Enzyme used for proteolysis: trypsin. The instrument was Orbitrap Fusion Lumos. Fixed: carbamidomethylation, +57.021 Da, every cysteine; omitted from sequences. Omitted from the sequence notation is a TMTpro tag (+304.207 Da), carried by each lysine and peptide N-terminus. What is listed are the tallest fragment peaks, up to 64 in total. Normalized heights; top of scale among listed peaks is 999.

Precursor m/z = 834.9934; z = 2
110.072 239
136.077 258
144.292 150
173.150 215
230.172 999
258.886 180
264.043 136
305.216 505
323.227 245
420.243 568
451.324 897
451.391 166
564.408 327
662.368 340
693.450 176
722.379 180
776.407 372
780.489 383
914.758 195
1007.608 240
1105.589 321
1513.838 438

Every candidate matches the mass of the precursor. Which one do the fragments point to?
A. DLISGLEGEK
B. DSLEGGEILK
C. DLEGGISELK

Chosen: C (DLEGGISELK).

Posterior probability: 0.99
What each peak is:
451.324	y1
420.243	b1
305.216	intact tag
780.489	y4
776.407	b5
662.368	b3
564.408	y2
1105.589	b8
1007.608	y7
693.450	y3